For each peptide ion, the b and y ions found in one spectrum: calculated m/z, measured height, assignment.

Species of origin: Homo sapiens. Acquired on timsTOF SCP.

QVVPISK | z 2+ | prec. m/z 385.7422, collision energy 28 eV
234.145;41(y2) 327.203;2(b3) 347.229;22(y3) 444.282;100(y4) 543.350;30(y5)

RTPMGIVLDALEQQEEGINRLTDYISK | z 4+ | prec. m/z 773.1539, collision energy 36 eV
258.156;77(b2) 492.271;61(b9^2) 543.271;86(b5) 640.354;98(y11^2) 656.355;53(b6) 755.423;43(b7)
833.426;100(y14^2) 841.433;49(b15^2) 1018.518;57(y17^2) 1054.571;82(b10) 1111.550;73(y19^2)

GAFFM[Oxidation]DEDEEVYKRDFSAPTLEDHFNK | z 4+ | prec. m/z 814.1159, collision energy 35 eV
276.134;46(b3) 395.180;87(y6^2) 408.224;58(y3) 550.772;82(y9^2) 570.238;68(b5) 660.310;83(y5)
1034.018;100(y17^2)

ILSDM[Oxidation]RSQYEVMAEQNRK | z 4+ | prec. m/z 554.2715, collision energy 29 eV
337.683;74(y5^2) 373.201;45(y6^2) 417.257;34(y3) 488.256;82(y8^2) 545.315;50(y4) 555.766;62(b9^2)
674.358;38(y5) 745.395;100(y6) 876.436;45(y7) 975.504;31(y8)

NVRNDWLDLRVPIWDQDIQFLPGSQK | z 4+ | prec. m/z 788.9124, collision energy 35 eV
362.203;72(y3) 393.188;32(b6^2) 419.225;8(y4) 516.278;56(y5) 599.290;61(b5) 629.362;56(y6)
691.370;100(b11^2) 776.430;42(y7) 785.369;33(b6) 796.439;73(b13^2) 889.478;62(b14^2) 904.489;39(y8)
946.992;70(b15^2) 1011.021;43(b16^2) 1013.480;30(b8) 1014.039;54(y17^2) 1017.573;57(y9) 1068.535;81(b17^2)
1132.600;49(y10)

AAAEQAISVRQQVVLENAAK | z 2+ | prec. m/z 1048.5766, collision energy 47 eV
403.230;60(y4) 471.220;73(b5) 532.273;58(y5) 645.357;9(y6) 744.425;100(y7) 841.441;94(b9)

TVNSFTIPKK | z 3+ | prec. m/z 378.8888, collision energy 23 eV
315.166;47(b3) 372.261;37(y3) 485.345;69(y4) 517.306;60(y9^2) 549.267;54(b5) 586.392;75(y5)
650.314;75(b6) 733.461;53(y6) 820.493;35(y7) 934.536;100(y8)

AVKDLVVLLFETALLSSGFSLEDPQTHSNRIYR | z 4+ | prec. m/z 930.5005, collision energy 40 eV
338.182;76(y2) 414.235;36(b4) 419.773;36(b8^2) 476.315;47(b9^2) 523.778;12(y8^2) 527.319;46(b5)
549.850;87(b10^2) 614.371;100(b11^2) 626.387;60(b6) 636.334;78(y10^2) 664.895;49(b12^2) 693.847;11(y11^2)
700.413;74(b13^2) 725.456;29(b7) 756.955;78(b14^2) 813.497;89(b15^2) 814.911;51(y13^2) 838.540;29(b8)
857.013;86(b16^2) 858.427;74(y14^2) 931.961;40(y15^2) 951.624;39(b9) 960.472;52(y16^2) 1003.988;35(y17^2)
1047.504;55(y18^2) 1098.692;35(b10) 1104.046;95(y19^2) 1160.588;43(y20^2) 1196.106;69(y21^2) 1246.630;20(y22^2)
1271.660;34(y10)

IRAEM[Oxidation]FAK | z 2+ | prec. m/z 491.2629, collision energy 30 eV
470.272;90(b4) 617.308;100(b5) 712.333;75(y6) 764.376;73(b6) 835.413;91(b7)

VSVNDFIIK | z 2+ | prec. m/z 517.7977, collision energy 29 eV
260.197;51(y2) 373.281;54(y3) 400.219;69(b4) 515.246;47(b5) 520.349;60(y4) 635.376;100(y5)
749.419;82(y6) 775.398;16(b7) 848.488;39(y7) 935.520;88(y8)